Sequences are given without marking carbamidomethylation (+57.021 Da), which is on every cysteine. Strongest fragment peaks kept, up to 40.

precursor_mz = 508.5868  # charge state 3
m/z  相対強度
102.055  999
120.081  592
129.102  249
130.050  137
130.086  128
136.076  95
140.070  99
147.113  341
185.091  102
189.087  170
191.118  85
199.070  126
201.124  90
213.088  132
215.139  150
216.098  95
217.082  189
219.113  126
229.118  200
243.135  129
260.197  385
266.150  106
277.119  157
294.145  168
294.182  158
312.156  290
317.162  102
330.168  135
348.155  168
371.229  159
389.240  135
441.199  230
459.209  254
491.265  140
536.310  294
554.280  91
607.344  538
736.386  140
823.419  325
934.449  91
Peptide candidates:
1. ETVELESEAFELK, 99%
Theoretical neutral mass: 1522.7403 Da
Share of listed intensity explained: 86%
Bonds covered: 9 of 12
Source protein: ATP synthase subunit 4, mitochondrial (ATP4, P05626)
Protein's organism: Saccharomyces cerevisiae
Precursor neutral mass: 1522.739 Da
What each peak is:
102.055 a1
120.081 Imm-F
129.102 y1-H2O
130.086 y1-NH3
147.113 y1
189.087 int(ES-CO)
191.118 int(AF-CO)
199.070 int(ES-H2O)
201.124 int(TV)
213.088 b2-H2O
215.139 int(EL-CO)
217.082 int(ES)
219.113 int(AF)
229.118 int(VE)
243.135 int(EL)
260.197 y2
277.119 int(FE)
312.156 b3-H2O
330.168 b3
348.155 int(EAF)
371.229 y3-H2O
389.240 y3
441.199 b4-H2O
459.209 b4
536.310 y4
554.280 b5-H2O
607.344 y5
736.386 y6
823.419 y7
934.449 y8-H2O

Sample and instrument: Sample from Saccharomyces cerevisiae. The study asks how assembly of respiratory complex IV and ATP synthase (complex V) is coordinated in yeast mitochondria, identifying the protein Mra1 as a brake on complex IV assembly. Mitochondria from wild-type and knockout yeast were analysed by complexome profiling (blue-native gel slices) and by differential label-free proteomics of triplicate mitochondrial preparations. Sample conditions: material: mitochondria. Peptides were generated by digestion with trypsin. The instrument was Orbitrap Exploris 480.